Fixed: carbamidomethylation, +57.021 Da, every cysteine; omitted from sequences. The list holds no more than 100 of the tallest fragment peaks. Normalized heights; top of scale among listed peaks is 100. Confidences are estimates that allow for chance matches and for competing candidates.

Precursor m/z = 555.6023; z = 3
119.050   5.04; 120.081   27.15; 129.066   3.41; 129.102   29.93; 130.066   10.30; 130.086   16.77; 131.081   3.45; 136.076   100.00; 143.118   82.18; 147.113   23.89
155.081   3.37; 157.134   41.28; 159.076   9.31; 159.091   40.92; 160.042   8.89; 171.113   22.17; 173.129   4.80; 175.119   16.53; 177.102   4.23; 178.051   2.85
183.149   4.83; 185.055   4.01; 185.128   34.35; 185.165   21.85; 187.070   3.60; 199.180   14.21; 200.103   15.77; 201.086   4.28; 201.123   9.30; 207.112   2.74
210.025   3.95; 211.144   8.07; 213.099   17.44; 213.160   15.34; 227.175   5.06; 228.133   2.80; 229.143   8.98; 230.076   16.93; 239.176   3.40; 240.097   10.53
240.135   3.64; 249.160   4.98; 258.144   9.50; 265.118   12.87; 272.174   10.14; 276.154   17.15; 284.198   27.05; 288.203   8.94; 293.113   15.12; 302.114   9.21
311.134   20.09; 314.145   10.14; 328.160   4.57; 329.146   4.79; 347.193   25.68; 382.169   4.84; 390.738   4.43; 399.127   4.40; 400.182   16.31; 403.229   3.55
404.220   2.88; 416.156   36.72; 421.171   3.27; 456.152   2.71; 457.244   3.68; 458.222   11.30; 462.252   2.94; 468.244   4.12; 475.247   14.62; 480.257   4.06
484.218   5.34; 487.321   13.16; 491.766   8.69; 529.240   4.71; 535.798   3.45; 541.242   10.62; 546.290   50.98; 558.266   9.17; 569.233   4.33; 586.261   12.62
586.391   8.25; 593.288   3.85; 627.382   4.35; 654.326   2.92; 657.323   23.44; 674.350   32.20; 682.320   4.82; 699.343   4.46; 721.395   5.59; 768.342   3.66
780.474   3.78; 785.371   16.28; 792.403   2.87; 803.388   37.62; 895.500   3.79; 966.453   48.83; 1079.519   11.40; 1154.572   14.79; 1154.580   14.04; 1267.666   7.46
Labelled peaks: 147.11 = y1 | 276.15 = y2 | 347.19 = y3 | 475.25 = y4 | 546.29 = y5 | 674.35 = y6 | 803.39 = y7 | 966.45 = y8 | 1079.52 = y9 | 171.11 = b2 | 400.18 = b4 | 586.26 = b5 | 699.34 = b6 | 129.10 = y1-H2O | 130.09 = y1-NH3 | 258.14 = y2-H2O | 130.07 = y2-NH3(2+) | 457.24 = y4-H2O | 458.22 = y4-NH3 | 657.32 = y6-NH3 | 785.37 = y7-H2O | 382.17 = b4-H2O | 569.23 = b5-NH3 | 682.32 = b6-NH3 | 143.12 = a2 | 558.27 = a5 | 200.10 = QA internal | 201.09 = AE internal | 228.13 = LN internal | 230.08 = ND internal | 265.12 = YE-CO internal | 293.11 = YE internal | 302.11 = DW internal | 311.13 = EQA-H2O internal | 328.16 = QAQ internal | 329.15 = EQA internal | 416.16 = NDW internal | 421.17 = YEQ internal | 529.24 = LNDW internal | 136.08 = imm. Y | 159.09 = imm. W
Top hit: GLNDWIYEQAQAEK - very high, 99%
Mods: none
Molecular formula: C74H109N19O25
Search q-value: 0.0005
Source protein: Protein PBDC1 homolog (BJF96_g1215, A0A2J8E799)
Taxon: Verticillium dahliae
Neutral mass: 1663.785 Da

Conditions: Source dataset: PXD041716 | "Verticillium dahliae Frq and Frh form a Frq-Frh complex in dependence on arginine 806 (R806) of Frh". Organism of origin: Verticillium dahliae JR2. Enzyme: trypsin. Acquisition instrument: Q Exactive HF. The software merged each recognised isotope cluster into one peak at charge 1.